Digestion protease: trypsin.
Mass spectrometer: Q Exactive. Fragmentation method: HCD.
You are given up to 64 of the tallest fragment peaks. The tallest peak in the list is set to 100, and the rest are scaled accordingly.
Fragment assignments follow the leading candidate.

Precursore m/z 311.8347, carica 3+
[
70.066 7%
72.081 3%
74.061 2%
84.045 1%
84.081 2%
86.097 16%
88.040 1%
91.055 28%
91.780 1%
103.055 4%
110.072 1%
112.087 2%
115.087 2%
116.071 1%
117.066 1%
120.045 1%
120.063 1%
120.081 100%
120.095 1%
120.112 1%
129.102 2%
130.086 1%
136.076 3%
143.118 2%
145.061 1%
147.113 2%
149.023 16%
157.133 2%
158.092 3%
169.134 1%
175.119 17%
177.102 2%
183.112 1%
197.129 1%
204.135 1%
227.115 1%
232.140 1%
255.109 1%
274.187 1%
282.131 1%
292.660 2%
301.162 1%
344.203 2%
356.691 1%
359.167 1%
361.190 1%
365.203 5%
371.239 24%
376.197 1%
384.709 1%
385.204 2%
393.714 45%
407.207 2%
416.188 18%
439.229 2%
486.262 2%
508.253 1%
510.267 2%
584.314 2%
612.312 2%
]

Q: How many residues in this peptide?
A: A total of 8 residues.

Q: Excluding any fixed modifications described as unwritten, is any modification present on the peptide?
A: The answer is no.

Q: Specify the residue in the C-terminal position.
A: R = arginine.

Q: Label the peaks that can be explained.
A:
70.066	imm(P)
72.081	imm(V)
88.040	imm(D)
112.087	imm(R-NH3)
117.066	int GS-CO
120.081	imm(F)
145.061	int GS
158.092	y(1)-NH3
169.134	int PV-CO
175.119	y(1)
177.102	a(2)
197.129	int PV
274.187	y(2)
282.131	b(5)^2
301.162	int GSR
356.691	y(6)-NH3^2
359.167	int SRD
365.203	y(6)^2
371.239	y(3)
384.709	y(7)-H2O^2
385.204	y(7)-NH3^2
393.714	y(7)^2
416.188	int GSRD
486.262	y(4)

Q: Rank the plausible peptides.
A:
1. FGSRDPVR	confident, 99%

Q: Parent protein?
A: Glycogen phosphorylase, muscle form (Pygm, Q9WUB3), residues 317 to 324.

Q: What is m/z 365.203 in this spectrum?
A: The ion at m/z 365.203 is y(6)^2, corresponding to the last 6 residues (SRDPVR), charge 2+.

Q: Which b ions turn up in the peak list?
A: b5.

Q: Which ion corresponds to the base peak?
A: The m/z 120.081 peak is imm(F), meaning the immonium ion of phenylalanine.